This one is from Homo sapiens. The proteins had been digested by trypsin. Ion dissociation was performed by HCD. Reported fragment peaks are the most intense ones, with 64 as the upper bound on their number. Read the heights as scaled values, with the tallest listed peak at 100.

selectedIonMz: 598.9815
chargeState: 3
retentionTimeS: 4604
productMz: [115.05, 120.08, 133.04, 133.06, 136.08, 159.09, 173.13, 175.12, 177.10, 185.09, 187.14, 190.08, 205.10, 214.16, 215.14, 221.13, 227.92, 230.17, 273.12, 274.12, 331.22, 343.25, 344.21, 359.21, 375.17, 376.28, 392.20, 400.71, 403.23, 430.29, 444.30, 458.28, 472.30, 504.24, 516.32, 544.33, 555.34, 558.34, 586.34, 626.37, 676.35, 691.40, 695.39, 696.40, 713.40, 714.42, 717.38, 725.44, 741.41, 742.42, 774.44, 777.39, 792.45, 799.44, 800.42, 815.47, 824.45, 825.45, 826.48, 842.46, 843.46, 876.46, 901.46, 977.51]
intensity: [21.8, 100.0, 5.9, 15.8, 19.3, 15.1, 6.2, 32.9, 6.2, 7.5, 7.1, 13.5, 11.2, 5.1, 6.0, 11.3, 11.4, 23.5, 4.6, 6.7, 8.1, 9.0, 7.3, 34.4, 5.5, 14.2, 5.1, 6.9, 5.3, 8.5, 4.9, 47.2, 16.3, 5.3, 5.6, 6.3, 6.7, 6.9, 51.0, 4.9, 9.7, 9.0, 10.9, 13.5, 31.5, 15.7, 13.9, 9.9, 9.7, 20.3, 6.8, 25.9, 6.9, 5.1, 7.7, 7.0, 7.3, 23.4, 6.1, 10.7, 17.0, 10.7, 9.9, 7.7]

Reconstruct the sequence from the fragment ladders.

A precursor at m/z 598.9815 with charge 3+ means a neutral mass of 1793.923 Da.

y ladder (C-terminus first), start = water + proton (19.018):
y1 175.12: +156.10 = R
y3 403.23: +228.11 = a gap consistent with D + L/I, or E + V, or M + P
y4 516.32: +113.09 = L/I
y5 676.35: +160.03 = C(+57.02)
y6 777.39: +101.04 = T
y7 876.46: +99.07 = V
y8 977.51: +101.05 = T
Subtracting the last y ion from MH+: 817.42 = unidentified residues

b ions read from the N-terminal end; the starting point is a proton (1.007):
b1 359.21: +358.20 = E with the terminal +229.16
b2 472.30: +113.09 = L/I
b3 586.34: +114.04 = N
b4 717.38: +131.04 = M

Given the precursor mass, the b ion at 717.38 and the y ion at 977.51 break bonds that are 101.05 apart: T

What the steps support is (tmt)-ELNMTTVTC(cam)L<gap 228.11>R; they leave the rest open. Leu and Ile weigh the same, so both are written L.

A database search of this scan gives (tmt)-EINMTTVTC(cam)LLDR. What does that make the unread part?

- LD: calculated 228.111, observed 228.11
Peptide mass: 1793.922 Da (calculated).

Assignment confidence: 0.99
Marked peaks: 133.04 (immonium C(cam)); 175.12 (y1); 230.17 (intact tag); 273.12 (y2-17); 331.22 (a1); 359.21 (b1); 375.17 (TC(cam)L internal); 403.23 (y3); 444.30 (a2); 472.30 (b2); 516.32 (y4); 558.34 (a3); 586.34 (b3); 676.35 (y5); 717.38 (b4); 777.39 (y6); 800.42 (b5-18); 876.46 (y7); 901.46 (b6-18); 977.51 (y8)